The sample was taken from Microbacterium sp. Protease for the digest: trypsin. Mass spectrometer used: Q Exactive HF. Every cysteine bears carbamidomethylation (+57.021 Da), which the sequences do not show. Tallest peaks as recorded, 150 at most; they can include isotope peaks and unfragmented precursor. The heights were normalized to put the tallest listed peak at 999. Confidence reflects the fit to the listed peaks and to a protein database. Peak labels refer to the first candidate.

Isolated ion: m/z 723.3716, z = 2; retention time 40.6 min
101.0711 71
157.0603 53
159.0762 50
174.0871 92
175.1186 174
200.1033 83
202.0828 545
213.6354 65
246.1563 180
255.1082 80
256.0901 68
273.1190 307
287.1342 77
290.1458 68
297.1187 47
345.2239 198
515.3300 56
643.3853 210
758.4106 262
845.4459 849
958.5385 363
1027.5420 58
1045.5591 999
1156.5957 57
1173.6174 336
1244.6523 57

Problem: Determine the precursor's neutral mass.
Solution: 1444.729 Da, calculated as (m/z − 1.00728) × 2.

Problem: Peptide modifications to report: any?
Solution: Nope.

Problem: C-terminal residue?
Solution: R (arginine).

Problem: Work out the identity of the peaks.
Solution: y10 (1045.56); y8 (845.45); b2 (202.08); y9 (958.54); y11 (1173.62); b3 (273.12); y7 (758.41); y6 (643.39); y3 (345.22); y2 (246.16); y1 (175.12); a2 (174.09); AQ internal (200.10); b3-H2O (255.11); SAQ internal (287.13); imm Q (101.07); b3-NH3 (256.09); y10-H2O (1027.54); y12 (1244.65); y11-NH3 (1156.60); y5 (515.33); SA internal (159.08)

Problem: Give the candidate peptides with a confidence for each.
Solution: NSAQSLSDQAVVAR
Conf.: almost certain

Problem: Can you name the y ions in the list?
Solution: y1, y2, y3, y5, y6, y7, y8, y9, y10, y11 and y12.

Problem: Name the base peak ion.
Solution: m/z 1045.5591: y10, the last 10 residues (SLSDQAVVAR), charge 1+.

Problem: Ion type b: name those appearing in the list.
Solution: b2 and b3.

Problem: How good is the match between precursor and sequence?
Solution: The theoretical m/z is 723.3708, which gives an error of +1.1 ppm.